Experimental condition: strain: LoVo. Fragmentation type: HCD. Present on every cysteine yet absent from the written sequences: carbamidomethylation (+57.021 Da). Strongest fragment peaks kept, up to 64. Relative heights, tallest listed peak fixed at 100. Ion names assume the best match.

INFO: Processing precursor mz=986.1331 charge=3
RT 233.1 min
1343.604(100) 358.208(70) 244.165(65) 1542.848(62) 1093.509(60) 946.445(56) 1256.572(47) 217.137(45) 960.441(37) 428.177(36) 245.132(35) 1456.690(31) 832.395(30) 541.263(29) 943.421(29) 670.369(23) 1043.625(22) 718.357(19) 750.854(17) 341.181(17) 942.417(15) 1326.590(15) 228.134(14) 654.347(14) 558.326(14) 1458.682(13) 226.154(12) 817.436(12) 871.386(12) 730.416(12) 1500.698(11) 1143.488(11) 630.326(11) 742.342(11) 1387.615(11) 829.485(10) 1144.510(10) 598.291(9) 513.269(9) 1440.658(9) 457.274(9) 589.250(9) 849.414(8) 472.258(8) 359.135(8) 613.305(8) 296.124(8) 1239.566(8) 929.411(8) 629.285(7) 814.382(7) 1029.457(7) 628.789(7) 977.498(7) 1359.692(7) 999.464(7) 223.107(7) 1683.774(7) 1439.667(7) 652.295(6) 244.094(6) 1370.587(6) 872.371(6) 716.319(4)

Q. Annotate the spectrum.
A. 244.17 = y2; 358.21 = y3; 457.27 = y4; 558.33 = y5; 718.36 = y6; 946.45 = y8; 1093.51 = y9; 1256.57 = y10; 628.79 = y10++; 1343.60 = y11; 1456.69 = y12; 245.13 = b2; 472.26 = b4; 630.33 = b6; 960.44 = b9; 1387.62 = b13; 1500.70 = b14; 226.15 = y2-H2O; 341.18 = y3-NH3; 929.41 = y8-NH3; 1439.67 = y12-NH3; 613.31 = b6-NH3; 814.38 = b8-H2O; 943.42 = b9-NH3; 1370.59 = b13-NH3; 1683.77 = b16-NH3; 217.14 = a2; 228.13 = LN internal; 244.09 = DQ internal; 428.18 = SDQP internal; 541.26 = PSENL internal; 654.35 = PSENLI internal; 1440.66 = y12-NH3 M+1

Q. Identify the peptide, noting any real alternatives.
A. MILNSASDQPSENLISYFNNCTVNPK (99%)

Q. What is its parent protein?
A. Retinoblastoma-associated protein (RB1, P06400), residues 387 to 412.